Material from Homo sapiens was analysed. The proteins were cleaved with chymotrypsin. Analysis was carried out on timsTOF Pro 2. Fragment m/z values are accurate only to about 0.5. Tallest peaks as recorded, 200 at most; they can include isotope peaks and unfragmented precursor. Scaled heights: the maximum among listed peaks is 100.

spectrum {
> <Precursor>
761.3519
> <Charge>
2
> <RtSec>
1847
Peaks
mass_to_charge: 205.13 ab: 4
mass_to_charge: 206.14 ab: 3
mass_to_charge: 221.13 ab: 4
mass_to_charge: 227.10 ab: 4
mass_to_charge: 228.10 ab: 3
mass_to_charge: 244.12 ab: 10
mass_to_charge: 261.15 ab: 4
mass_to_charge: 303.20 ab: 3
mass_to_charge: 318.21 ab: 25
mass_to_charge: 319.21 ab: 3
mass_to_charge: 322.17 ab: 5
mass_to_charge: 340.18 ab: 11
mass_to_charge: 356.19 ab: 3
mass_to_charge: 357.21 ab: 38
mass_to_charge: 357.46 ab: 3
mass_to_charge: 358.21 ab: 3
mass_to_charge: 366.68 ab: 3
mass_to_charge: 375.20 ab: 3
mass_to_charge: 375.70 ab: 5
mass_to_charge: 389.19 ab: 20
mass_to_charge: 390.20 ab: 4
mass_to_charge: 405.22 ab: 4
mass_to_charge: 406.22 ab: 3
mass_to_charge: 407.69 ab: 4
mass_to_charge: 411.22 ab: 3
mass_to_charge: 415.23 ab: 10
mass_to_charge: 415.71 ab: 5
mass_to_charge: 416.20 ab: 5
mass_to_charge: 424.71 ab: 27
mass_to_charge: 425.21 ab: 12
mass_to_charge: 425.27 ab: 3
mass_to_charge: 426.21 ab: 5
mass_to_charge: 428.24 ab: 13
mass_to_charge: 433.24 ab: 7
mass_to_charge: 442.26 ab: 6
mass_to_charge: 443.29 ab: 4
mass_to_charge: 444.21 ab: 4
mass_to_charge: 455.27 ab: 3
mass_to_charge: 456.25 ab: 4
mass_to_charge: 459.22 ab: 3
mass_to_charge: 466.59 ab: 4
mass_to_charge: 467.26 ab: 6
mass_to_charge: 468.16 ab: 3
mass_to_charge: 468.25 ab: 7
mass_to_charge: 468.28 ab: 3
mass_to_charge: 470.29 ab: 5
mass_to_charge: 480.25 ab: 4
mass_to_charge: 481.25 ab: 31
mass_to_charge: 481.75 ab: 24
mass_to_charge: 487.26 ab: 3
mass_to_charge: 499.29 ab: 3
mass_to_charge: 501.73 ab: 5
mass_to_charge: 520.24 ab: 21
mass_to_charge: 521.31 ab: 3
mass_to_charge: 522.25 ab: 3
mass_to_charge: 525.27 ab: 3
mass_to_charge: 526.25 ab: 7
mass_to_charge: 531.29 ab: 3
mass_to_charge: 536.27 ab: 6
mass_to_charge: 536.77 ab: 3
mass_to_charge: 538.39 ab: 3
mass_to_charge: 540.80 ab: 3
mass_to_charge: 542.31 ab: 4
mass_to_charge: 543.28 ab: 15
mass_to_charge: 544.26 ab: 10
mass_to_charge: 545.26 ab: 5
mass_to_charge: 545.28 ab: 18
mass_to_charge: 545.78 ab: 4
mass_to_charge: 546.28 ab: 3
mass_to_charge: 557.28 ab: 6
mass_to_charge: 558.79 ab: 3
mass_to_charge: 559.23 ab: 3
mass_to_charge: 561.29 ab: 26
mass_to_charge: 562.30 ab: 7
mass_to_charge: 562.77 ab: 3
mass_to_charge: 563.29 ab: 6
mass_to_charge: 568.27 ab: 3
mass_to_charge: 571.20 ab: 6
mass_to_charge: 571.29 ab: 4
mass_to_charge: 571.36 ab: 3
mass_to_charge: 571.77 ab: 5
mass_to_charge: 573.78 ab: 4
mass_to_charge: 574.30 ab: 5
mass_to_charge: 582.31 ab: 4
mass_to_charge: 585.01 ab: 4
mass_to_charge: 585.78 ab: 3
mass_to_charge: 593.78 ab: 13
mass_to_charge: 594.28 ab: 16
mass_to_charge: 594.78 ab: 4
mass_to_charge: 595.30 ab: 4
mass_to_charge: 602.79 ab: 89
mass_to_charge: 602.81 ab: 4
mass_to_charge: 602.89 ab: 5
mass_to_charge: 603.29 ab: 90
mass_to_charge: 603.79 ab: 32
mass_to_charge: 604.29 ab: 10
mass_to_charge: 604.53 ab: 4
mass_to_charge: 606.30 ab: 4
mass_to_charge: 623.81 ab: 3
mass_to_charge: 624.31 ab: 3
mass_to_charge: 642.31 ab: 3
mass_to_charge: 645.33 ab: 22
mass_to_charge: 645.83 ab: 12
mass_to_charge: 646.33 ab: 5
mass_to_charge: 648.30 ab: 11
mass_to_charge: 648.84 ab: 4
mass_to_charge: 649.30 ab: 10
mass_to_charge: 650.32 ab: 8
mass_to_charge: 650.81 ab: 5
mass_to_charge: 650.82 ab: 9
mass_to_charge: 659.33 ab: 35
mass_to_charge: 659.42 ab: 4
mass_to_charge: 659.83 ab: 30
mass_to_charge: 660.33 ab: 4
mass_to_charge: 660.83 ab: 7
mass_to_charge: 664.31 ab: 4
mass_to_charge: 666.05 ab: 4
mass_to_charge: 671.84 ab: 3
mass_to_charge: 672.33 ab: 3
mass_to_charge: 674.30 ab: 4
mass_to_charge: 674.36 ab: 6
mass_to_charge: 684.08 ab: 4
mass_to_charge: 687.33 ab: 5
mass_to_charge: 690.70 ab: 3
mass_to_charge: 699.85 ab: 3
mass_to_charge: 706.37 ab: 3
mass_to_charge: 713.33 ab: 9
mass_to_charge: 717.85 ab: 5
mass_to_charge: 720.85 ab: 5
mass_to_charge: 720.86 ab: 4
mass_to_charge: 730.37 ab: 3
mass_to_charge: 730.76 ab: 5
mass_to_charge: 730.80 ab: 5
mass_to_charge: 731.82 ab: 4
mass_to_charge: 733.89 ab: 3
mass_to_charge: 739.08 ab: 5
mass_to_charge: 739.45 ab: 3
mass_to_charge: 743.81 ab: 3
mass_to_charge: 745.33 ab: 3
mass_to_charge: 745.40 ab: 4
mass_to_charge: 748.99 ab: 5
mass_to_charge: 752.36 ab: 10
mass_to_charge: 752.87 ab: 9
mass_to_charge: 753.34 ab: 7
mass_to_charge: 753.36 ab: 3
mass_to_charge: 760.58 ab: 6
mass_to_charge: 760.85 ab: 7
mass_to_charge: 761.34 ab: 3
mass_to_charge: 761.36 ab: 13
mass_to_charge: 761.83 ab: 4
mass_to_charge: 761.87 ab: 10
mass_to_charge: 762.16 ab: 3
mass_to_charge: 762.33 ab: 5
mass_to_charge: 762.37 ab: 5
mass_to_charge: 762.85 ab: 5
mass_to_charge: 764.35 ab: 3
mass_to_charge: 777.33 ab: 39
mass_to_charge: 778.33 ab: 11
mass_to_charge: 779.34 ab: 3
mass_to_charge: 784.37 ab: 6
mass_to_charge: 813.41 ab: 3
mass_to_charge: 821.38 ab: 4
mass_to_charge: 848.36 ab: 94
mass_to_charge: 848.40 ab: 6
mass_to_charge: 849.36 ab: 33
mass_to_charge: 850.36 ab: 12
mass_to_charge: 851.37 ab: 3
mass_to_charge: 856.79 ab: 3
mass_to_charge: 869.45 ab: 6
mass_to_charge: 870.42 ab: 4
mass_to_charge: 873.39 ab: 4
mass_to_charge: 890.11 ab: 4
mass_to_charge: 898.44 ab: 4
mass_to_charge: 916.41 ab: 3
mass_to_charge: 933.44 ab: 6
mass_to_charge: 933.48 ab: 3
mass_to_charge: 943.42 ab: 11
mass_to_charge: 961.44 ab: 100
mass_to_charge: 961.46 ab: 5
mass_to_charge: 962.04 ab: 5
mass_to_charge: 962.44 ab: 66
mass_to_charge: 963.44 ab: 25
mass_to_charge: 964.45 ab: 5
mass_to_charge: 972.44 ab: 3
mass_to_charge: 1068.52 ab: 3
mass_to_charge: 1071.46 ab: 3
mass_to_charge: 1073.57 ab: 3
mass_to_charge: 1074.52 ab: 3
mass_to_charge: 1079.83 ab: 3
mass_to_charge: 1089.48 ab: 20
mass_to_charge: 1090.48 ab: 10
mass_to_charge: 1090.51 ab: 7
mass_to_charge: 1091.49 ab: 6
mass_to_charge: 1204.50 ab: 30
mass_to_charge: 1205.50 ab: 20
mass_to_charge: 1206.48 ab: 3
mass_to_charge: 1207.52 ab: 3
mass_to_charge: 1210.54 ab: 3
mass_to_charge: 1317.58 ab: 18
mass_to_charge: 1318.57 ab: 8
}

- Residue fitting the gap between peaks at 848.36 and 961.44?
  The spacing comes out at 113.08. That corresponds to leucine or isoleucine (L/I), residue mass 113.08.

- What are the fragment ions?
  y1 205.13
y2 318.21
y3 433.24
y4 561.29
y5 674.36
y6 745.40
b3 405.22
b4 520.24
b5 648.30
b6 777.33
b6++ 389.19
b7 848.36
b7++ 424.71
b8 961.44
b8++ 481.25
b9 1089.48
b9++ 545.28
b10 1204.50
b10++ 602.79
b11 1317.58
b11++ 659.33
y3-H2O 415.23
y4-H2O 543.28
b8-H2O 943.42
b9-H2O 1071.46
prec-H2O++ 752.36
b4 isotope 521.31
y4 isotope 562.30
b6 isotope 778.33
b9 isotope 1090.48
b10 isotope 1205.50
b11 isotope 1318.57

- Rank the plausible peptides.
  1) RM[Oxidation]TDQEAIQDLW (almost certain)

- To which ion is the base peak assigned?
  Assignment for m/z 961.44: b8, i.e. the first 8 residues (RMTDQEAI), charge 1+.

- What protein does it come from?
  Nucleophosmin (NPM1, P06748), residues 277 to 288.

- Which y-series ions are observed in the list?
  y1, y2, y3, y4, y5 and y6.

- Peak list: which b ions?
  b3, b4, b5, b6, b7, b8, b9, b10 and b11.